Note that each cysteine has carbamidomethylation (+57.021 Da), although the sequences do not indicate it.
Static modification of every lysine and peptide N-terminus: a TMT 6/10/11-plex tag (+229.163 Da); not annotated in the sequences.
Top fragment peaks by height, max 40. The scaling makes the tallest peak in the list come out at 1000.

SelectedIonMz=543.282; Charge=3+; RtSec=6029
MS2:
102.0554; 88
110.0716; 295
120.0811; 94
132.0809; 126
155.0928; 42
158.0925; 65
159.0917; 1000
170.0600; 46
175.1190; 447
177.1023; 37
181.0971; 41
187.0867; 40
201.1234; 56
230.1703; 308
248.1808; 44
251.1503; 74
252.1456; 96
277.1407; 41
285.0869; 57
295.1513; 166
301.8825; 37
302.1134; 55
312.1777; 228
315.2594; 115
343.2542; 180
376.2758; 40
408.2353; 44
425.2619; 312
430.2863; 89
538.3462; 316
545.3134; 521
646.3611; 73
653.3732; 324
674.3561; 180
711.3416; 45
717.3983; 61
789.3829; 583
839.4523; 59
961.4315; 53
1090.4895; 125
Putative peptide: ISDEDWDIIHR
Reliability: 99%
Theoretical neutral mass: 1626.8205 Da
Matched intensity: 86%
Taxon: Mus musculus
Residues whose order the peaks leave open: none
Peak labels: 102.0554 is Imm-E | 110.0716 is Imm-H | 158.0925 is y1-NH3 | 159.0917 is Imm-W | 175.1190 is y1 | 230.1703 is tag ion | 251.1503 is internal IH | 295.1513 is y2-NH3 | 302.1134 is internal DW | 312.1777 is y2 | 315.2594 is a1 | 343.2542 is b1 | 408.2353 is y3-NH3 | 425.2619 is y3 | 430.2863 is b2 | 538.3462 is y4 | 545.3134 is b3 | 646.3611 is a4 | 653.3732 is y5 | 674.3561 is b4 | 789.3829 is b5 | 839.4523 is y6 | 1090.4895 is b7

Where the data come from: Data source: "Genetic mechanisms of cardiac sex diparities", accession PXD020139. The sample was sourced from Mus musculus. Recorded for this sample: material: heart; mixed conditions: sexes and strains or genotypes in one TMT set; fraction: 3. The protease used was trypsin. Fragmentation by HCD; spectra measured on Q Exactive HF.